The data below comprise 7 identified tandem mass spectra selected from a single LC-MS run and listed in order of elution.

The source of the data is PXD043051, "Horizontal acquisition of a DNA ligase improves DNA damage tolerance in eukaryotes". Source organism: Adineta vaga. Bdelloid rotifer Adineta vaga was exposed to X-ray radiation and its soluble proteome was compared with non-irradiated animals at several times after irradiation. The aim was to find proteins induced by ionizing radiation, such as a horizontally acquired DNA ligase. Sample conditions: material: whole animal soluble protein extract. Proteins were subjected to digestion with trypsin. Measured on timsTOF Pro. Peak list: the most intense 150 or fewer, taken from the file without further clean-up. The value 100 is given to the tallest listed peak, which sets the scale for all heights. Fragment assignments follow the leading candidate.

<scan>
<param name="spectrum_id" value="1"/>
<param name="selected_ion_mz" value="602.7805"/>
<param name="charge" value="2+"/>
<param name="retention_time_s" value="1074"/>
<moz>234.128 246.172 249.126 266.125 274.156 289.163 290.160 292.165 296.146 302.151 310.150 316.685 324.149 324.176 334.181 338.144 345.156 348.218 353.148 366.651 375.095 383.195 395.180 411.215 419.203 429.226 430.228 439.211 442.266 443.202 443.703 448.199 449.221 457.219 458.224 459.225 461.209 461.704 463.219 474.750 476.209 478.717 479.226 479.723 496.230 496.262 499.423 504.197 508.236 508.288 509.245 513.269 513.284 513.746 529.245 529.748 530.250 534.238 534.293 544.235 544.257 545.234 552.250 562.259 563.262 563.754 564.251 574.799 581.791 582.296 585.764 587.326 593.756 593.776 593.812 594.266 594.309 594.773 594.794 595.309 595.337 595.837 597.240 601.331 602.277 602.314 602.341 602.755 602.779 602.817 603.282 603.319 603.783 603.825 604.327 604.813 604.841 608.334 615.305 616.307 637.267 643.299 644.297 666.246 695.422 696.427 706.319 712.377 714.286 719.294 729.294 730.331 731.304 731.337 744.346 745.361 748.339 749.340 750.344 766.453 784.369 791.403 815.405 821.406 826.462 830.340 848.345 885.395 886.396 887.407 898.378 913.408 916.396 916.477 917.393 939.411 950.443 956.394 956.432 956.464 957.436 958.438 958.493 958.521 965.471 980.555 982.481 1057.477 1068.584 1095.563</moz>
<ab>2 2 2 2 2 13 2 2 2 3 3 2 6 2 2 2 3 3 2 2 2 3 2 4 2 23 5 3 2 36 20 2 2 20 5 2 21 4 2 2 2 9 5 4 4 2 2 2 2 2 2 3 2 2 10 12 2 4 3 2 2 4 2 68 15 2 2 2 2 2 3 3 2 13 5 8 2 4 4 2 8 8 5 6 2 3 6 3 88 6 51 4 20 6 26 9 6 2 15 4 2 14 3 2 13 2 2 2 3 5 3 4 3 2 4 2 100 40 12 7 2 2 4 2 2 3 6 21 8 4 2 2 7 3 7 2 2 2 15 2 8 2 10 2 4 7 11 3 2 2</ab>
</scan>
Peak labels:
* 289.16 = y2
* 461.21 = y4
* 562.26 = y5
* 748.34 = y6
* 885.40 = y7
* 443.20 = y7++
* 956.43 = y8
* 478.72 = y8++
* 1057.48 = y9
* 529.25 = y9++
* 249.13 = b2
* 457.22 = b4
* 643.30 = b5
* 744.35 = b6
* 916.40 = b8
* 545.23 = y5-NH3
* 730.33 = y6-H2O
* 731.30 = y6-NH3
* 939.41 = y8-NH3
* 302.15 = b3-H2O
* 439.21 = b4-H2O
* 898.38 = b8-H2O
* 292.17 = a3
* 429.23 = a4
* 615.31 = a5
* 593.78 = precursor-H2O++
* 594.27 = precursor-NH3++
* 602.78 = precursor++
* 310.15 = TAH internal
* 345.16 = WTG internal
* 395.18 = AHW internal
* 496.23 = TAHW internal
* 430.23 = a4 isotope
* 443.70 = y7++ isotope
* 458.22 = b4 isotope
* 459.23 = b4 2nd isotope
* 529.75 = y9++ isotope
* 530.25 = y9++ 2nd isotope
* 563.26 = y5 isotope
* 594.77 = precursor-NH3++ isotope
* 603.28 = precursor++ isotope
* 603.78 = precursor++ 2nd isotope
* 616.31 = a5 isotope
* 644.30 = b5 isotope
* 731.34 = y6-H2O isotope
* 749.34 = y6 isotope
* 750.34 = y6 2nd isotope
* 886.40 = y7 isotope
* 887.41 = y7 2nd isotope
* 917.39 = b8 isotope
* 957.44 = y8 isotope
* 958.44 = y8 2nd isotope
Sequence: FTAHWTGDNR
Assignment confidence: confident, 99%
Molecular formula: C53H73N17O16; Precursor mass error: +3.6 ppm; Share of listed intensity explained: 69%; Neutral mass: 1203.546 Da; Order not shown by the fragments: G7-D8, N9-R10

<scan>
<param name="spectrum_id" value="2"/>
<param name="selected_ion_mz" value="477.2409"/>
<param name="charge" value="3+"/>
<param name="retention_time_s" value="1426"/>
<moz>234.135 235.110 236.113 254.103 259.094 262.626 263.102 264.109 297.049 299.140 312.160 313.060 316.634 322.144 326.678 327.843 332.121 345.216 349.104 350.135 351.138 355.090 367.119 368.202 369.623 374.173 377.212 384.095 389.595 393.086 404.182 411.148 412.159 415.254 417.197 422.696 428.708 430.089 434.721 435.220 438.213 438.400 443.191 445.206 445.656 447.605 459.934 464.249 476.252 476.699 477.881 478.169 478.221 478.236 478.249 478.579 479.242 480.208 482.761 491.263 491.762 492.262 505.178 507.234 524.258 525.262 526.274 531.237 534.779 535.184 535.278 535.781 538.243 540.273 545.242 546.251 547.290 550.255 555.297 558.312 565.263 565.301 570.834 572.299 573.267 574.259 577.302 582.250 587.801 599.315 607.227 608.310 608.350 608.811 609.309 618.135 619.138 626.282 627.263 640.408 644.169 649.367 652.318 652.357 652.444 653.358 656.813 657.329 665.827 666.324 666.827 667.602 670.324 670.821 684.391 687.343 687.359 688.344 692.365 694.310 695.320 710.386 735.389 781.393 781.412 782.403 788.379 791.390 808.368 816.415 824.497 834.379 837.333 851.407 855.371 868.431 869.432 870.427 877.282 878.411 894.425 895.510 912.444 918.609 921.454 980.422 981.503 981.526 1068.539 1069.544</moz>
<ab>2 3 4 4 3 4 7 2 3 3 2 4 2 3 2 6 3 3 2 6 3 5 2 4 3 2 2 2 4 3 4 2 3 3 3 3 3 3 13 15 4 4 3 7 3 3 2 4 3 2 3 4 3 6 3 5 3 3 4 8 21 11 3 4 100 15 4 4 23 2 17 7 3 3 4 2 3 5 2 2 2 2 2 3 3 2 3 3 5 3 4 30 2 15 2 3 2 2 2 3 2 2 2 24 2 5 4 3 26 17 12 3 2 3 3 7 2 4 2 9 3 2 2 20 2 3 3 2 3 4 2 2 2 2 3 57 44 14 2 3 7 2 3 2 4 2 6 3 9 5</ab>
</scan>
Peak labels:
* 524.26 = y4
* 652.36 = y5
* 326.68 = y5++
* 868.43 = y7
* 434.72 = y7++
* 981.50 = y8
* 491.26 = y8++
* 1068.54 = y9
* 534.78 = y9++
* 608.31 = y10++
* 665.83 = y11++
* 507.23 = y4-NH3
* 851.41 = y7-NH3
* 526.27 = y9-NH3++
* 599.32 = y10-H2O++
* 656.81 = y11-H2O++
* 235.11 = FS internal
* 263.10 = DF internal
* 350.14 = DFS internal
* 417.20 = SITD internal
* 525.26 = y4 isotope
* 535.28 = y9++ isotope
* 535.78 = y9++ 2nd isotope
* 608.81 = y10++ isotope
* 609.31 = y10++ 2nd isotope
* 653.36 = y5 isotope
* 666.32 = y11++ isotope
* 666.83 = y11++ 2nd isotope
* 869.43 = y7 isotope
* 870.43 = y7 2nd isotope
* 1069.54 = y9 isotope
Sequence: VDFSITDKPHDR
Assignment confidence: confident, 99%
Molecular formula: C62H96N18O21; Precursor mass error: +0.8 ppm; Share of listed intensity explained: 53%; Neutral mass: 1428.701 Da; Order not shown by the fragments: T6-D7, P9-R12

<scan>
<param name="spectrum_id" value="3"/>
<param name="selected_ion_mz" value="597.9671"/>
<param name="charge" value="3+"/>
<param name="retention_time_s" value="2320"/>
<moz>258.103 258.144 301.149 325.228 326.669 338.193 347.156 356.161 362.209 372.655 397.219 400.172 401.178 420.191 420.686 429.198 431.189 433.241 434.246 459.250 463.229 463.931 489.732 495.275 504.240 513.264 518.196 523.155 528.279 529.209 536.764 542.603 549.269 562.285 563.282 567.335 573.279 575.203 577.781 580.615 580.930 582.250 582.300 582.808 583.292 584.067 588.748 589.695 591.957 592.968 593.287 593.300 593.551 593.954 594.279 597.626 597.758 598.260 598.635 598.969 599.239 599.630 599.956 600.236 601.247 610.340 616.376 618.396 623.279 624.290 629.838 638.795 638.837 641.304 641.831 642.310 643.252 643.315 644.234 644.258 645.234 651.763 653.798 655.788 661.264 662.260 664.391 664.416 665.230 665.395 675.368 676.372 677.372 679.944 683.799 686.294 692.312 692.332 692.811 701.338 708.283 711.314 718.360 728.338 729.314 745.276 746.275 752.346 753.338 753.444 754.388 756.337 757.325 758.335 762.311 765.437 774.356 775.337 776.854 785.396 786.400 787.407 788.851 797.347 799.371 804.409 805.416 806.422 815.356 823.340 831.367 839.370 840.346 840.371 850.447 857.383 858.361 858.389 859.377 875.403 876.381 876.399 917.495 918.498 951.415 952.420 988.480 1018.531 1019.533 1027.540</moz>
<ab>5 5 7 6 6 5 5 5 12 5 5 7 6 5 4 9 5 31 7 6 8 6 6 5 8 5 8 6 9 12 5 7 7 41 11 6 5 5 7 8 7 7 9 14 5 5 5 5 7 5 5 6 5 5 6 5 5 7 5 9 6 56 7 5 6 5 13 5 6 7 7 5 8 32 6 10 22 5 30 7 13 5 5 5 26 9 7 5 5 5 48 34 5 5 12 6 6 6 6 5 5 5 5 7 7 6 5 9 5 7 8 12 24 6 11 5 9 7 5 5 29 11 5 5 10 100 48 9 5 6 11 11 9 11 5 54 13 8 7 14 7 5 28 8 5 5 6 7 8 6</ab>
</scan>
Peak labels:
* 362.21 = y3
* 433.24 = y4
* 562.29 = y5
* 675.37 = y6
* 338.19 = y6++
* 804.41 = y7
* 917.50 = y8
* 459.25 = y8++
* 1018.53 = y9
* 661.26 = b5
* 774.36 = b6
* 875.40 = b7
* 988.48 = b8
* 258.14 = y2-NH3
* 786.40 = y7-H2O
* 400.17 = b3-NH3
* 529.21 = b4-NH3
* 643.25 = b5-H2O
* 644.23 = b5-NH3
* 756.34 = b6-H2O
* 757.33 = b6-NH3
* 857.38 = b7-H2O
* 858.36 = b7-NH3
* 429.20 = b7-H2O++
* 591.96 = precursor-H2O+++
* 518.20 = C(cam)EDI internal
* 434.25 = y4 isotope
* 644.26 = b5-H2O isotope
* 645.23 = b5-NH3 isotope
* 676.37 = y6 isotope
* 677.37 = y6 2nd isotope
* 758.34 = b6-NH3 isotope
* 787.41 = y7-H2O isotope
* 805.42 = y7 isotope
* 806.42 = y7 2nd isotope
* 858.39 = b7-H2O isotope
* 876.40 = b7 isotope
* 918.50 = y8 isotope
* 1019.53 = y9 isotope
Sequence: QKC(cam)EDITIELEASQK
Assignment confidence: confident, 99%
Molecular formula: C74H126N20O29S; Precursor mass error: +4.1 ppm; Share of listed intensity explained: 48%; Neutral mass: 1790.879 Da; Order not shown by the fragments: Q1-D5, S13-K15

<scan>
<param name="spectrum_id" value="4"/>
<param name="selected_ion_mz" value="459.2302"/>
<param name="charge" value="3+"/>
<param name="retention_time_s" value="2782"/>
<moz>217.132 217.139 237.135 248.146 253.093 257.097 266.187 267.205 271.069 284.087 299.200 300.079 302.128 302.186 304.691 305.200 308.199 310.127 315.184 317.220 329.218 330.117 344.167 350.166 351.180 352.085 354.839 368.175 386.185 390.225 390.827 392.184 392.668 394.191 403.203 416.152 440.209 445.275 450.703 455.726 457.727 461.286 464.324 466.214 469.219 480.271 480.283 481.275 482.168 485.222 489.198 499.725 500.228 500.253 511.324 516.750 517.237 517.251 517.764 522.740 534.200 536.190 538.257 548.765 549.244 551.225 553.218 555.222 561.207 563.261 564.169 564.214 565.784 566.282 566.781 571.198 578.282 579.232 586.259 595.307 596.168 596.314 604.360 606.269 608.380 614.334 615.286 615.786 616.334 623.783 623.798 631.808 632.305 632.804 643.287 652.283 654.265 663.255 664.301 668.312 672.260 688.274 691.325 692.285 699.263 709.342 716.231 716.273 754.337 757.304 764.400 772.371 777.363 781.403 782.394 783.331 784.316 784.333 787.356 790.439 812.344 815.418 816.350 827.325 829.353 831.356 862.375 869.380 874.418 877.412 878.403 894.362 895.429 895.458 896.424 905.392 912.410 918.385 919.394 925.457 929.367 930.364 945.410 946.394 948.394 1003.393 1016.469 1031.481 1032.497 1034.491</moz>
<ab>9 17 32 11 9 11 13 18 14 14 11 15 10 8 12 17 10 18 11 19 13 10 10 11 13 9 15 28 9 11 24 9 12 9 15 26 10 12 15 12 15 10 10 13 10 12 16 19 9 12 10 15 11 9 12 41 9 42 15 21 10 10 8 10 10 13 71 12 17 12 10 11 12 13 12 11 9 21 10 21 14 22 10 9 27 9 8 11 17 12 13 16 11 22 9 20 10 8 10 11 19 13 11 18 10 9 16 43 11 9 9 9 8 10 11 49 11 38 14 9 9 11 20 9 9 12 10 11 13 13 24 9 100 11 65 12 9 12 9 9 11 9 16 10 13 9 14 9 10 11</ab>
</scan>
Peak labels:
* 317.22 = y3
* 480.28 = y4
* 781.40 = y6
* 895.43 = y7
* 1032.50 = y8
* 516.75 = y8++
* 566.28 = y9++
* 631.81 = y10++
* 595.31 = b5
* 615.29 = b10++
* 877.41 = y7-H2O
* 578.28 = b5-NH3
* 878.40 = b7-H2O
* 217.14 = a2
* 517.25 = y8++ isotope
* 566.78 = y9++ isotope
* 615.79 = b10++ isotope
* 632.31 = y10++ isotope
Sequence: LMVHNWDYLGK
Assignment confidence: confident, 99%
Molecular formula: C64H94N16O16S; Precursor mass error: -4.8 ppm; Share of listed intensity explained: 17%; Neutral mass: 1374.669 Da; Order not shown by the fragments: W6-D7, L9-G10

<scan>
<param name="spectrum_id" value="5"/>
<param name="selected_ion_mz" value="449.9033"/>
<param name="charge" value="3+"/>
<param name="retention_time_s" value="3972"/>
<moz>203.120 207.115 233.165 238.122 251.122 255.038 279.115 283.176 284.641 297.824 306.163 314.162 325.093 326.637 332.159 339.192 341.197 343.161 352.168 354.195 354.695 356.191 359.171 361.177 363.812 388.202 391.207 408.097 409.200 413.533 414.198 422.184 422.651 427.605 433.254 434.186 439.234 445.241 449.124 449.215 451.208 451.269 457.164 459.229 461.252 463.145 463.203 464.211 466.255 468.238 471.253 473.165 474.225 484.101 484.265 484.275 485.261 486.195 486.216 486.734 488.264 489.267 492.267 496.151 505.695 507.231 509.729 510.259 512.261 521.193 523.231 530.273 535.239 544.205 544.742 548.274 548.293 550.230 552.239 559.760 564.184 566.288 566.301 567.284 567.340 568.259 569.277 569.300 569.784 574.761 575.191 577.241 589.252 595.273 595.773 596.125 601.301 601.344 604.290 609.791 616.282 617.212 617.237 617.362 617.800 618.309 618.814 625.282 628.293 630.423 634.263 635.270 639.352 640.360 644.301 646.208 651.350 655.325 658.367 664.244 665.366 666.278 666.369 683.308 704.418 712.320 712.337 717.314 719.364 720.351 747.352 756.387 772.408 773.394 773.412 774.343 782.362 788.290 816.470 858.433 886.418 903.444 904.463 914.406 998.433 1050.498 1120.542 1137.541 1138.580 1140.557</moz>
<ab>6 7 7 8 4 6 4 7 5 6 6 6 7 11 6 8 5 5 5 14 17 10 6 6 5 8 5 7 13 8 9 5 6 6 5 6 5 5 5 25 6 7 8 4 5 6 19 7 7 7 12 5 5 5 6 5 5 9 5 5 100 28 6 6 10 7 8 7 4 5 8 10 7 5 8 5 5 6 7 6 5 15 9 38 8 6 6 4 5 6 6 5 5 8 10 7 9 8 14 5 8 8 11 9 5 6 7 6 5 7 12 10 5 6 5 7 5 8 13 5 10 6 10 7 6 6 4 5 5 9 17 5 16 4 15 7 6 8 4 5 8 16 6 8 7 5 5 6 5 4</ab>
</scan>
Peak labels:
* 341.20 = y3
* 488.26 = y4
* 601.34 = y5
* 658.37 = y6
* 772.41 = y7
* 903.44 = y8
* 1050.50 = y9
* 1137.54 = y10
* 569.28 = y10++
* 617.80 = y11++
* 445.24 = b4
* 747.35 = b7
* 601.30 = b11++
* 886.42 = y8-NH3
* 1120.54 = y10-NH3
* 332.16 = PSF internal
* 463.20 = PSFM internal
* 577.24 = PSFMN internal
* 634.26 = PSFMNG internal
* 489.27 = y4 isotope
* 635.27 = PSFMNG internal isotope
* 773.41 = y7 isotope
Sequence: LPSFMNGIFGHK
Assignment confidence: confident, 99%
Molecular formula: C63H94N16O15S; Precursor mass error: +5.6 ppm; Share of listed intensity explained: 26%; Neutral mass: 1346.688 Da; Order not shown by the fragments: G10-H11

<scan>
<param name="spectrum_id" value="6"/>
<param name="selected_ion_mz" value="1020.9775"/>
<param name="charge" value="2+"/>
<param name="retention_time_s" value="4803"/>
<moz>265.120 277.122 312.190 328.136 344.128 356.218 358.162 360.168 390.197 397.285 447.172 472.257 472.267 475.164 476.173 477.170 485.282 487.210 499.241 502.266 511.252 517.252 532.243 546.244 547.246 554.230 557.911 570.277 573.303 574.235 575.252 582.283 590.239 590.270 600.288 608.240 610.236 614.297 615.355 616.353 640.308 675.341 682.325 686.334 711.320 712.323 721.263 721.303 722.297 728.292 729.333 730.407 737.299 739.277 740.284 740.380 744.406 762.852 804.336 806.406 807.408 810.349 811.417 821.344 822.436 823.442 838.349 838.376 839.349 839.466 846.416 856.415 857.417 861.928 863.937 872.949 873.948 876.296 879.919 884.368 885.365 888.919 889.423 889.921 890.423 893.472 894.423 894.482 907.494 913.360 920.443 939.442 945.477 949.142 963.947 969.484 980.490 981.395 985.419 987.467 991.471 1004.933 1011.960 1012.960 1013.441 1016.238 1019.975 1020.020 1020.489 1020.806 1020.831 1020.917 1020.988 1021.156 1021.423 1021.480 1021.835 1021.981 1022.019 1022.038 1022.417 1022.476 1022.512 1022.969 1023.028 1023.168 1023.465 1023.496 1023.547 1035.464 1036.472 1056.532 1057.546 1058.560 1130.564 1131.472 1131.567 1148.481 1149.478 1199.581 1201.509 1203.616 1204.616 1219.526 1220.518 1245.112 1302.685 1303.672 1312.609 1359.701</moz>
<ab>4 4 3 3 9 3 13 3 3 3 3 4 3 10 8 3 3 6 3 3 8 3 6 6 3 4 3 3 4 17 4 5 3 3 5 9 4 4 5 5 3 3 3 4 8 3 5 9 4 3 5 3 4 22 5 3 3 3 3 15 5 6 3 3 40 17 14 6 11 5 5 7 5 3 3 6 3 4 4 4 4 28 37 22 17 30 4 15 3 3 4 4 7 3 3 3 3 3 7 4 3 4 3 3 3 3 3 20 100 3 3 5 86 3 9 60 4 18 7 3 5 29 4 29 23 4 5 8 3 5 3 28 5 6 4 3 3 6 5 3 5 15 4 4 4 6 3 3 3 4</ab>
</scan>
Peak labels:
* 511.25 = y4
* 822.44 = y7
* 893.47 = y8
* 1056.53 = y9
* 1203.62 = y10
* 1302.69 = y11
* 888.92 = y15++
* 939.44 = y16++
* 265.12 = b2
* 608.24 = b5
* 739.28 = b6
* 838.35 = b7
* 985.42 = b8
* 1148.48 = b9
* 1219.53 = b10
* 879.92 = y15-H2O++
* 590.24 = b5-H2O
* 721.26 = b6-H2O
* 1201.51 = b10-H2O
* 810.35 = a7
* 1011.96 = precursor-H2O++
* 312.19 = PTI internal
* 344.13 = PDM internal
* 574.24 = PDMMV internal
* 721.30 = PDMMVF internal
* 740.28 = b6 isotope
* 823.44 = y7 isotope
* 839.35 = b7 isotope
* 889.42 = y15++ isotope
* 889.92 = y15++ 2nd isotope
* 890.42 = y15++ 3rd isotope
* 894.48 = y8 isotope
* 1149.48 = b9 isotope
* 1204.62 = y10 isotope
Sequence: YTPDMMVFYAPTINSYK
Assignment confidence: confident, 99%
Molecular formula: C95H137N19O27S2; Precursor mass error: +1.6 ppm; Share of listed intensity explained: 34%; Neutral mass: 2039.940 Da; Order not shown by the fragments: P3-M5, P11-I13, N14-K17

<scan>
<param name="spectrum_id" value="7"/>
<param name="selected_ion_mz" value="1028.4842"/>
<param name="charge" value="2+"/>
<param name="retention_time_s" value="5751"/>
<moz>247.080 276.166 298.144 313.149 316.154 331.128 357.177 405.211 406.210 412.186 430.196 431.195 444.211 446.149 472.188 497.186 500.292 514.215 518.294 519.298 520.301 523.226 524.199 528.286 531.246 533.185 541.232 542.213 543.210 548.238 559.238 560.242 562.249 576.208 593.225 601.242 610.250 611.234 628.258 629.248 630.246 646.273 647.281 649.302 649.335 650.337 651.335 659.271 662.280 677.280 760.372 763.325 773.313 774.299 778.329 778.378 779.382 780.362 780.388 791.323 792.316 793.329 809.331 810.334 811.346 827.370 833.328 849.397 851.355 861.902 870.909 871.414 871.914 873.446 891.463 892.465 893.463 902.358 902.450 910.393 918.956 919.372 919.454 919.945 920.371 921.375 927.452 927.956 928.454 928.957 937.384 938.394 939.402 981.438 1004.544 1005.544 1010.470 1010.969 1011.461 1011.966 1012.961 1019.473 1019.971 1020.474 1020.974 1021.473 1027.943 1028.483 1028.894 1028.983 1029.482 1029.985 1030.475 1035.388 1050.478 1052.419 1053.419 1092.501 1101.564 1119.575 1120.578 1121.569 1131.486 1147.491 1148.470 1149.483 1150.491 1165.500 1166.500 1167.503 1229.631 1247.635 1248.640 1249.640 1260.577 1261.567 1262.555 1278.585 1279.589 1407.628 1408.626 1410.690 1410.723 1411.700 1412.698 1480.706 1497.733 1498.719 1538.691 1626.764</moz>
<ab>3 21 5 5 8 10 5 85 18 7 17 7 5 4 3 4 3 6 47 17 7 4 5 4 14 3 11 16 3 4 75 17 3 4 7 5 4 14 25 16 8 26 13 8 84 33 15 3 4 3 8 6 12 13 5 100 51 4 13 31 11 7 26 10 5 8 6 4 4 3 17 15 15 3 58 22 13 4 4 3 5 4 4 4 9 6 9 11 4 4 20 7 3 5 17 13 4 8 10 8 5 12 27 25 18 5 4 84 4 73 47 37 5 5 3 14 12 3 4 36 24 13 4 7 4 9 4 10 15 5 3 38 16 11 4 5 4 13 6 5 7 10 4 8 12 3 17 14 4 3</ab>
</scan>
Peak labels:
* 276.17 = y2
* 405.21 = y3
* 518.29 = y4
* 649.34 = y5
* 778.38 = y6
* 891.46 = y7
* 1004.54 = y8
* 1119.58 = y9
* 1247.64 = y10
* 1410.69 = y11
* 1497.73 = y12
* 1626.76 = y13
* 870.91 = y14++
* 927.45 = y15++
* 316.15 = b3
* 430.20 = b4
* 559.24 = b5
* 646.27 = b6
* 809.33 = b7
* 937.38 = b8
* 1052.42 = b9
* 1165.50 = b10
* 1278.59 = b11
* 1407.63 = b12
* 1538.69 = b13
* 760.37 = y6-H2O
* 873.45 = y7-H2O
* 1101.56 = y9-H2O
* 1229.63 = y10-H2O
* 1480.71 = y12-NH3
* 861.90 = y14-H2O++
* 298.14 = b3-H2O
* 412.19 = b4-H2O
* 541.23 = b5-H2O
* 542.21 = b5-NH3
* 628.26 = b6-H2O
* 629.25 = b6-NH3
* 791.32 = b7-H2O
* 792.32 = b7-NH3
* 919.37 = b8-H2O
* 920.37 = b8-NH3
* 1035.39 = b9-NH3
* 1147.49 = b10-H2O
* 1148.47 = b10-NH3
* 1260.58 = b11-H2O
* 1261.57 = b11-NH3
* 531.25 = a5
* 1019.47 = precursor-H2O++
* 1019.97 = precursor-NH3++
* 1028.48 = precursor++
* 331.13 = NES internal
* 357.18 = LNE internal
* 444.21 = SLNE internal
* 406.21 = y3 isotope
* 431.20 = b4 isotope
* 519.30 = y4 isotope
* 520.30 = y4 2nd isotope
* 560.24 = b5 isotope
* 630.25 = b6-NH3 isotope
* 647.28 = b6 isotope
* 650.34 = y5 isotope
* 651.34 = y5 2nd isotope
* 779.38 = y6 isotope
* 780.39 = y6 2nd isotope
* 810.33 = b7 isotope
* 871.41 = y14++ isotope
* 871.91 = y14++ 2nd isotope
* 892.47 = y7 isotope
* 893.46 = y7 2nd isotope
* 921.38 = b8-NH3 isotope
* 927.96 = y15++ isotope
* 928.45 = y15++ 2nd isotope
* 928.96 = y15++ 3rd isotope
* 938.39 = b8 isotope
* 939.40 = b8 2nd isotope
* 1005.54 = y8 isotope
* 1020.47 = precursor-NH3++ isotope
* 1020.97 = precursor-NH3++ 2nd isotope
* 1021.47 = precursor-NH3++ 3rd isotope
* 1028.98 = precursor++ isotope
* 1029.48 = precursor++ 2nd isotope
* 1029.99 = precursor++ 3rd isotope
* 1053.42 = b9 isotope
* 1120.58 = y9 isotope
* 1166.50 = b10 isotope
* 1167.50 = b10 2nd isotope
* 1248.64 = y10 isotope
* 1249.64 = y10 2nd isotope
* 1279.59 = b11 isotope
* 1408.63 = b12 isotope
* 1411.70 = y11 isotope
* 1412.70 = y11 2nd isotope
Sequence: DSLNESYQDLLEMIETR
Assignment confidence: confident, 99%
Molecular formula: C86H138N22O34S; Precursor mass error: +3.5 ppm; Share of listed intensity explained: 85%; Neutral mass: 2054.954 Da; Order not shown by the fragments: D1-S2, T16-R17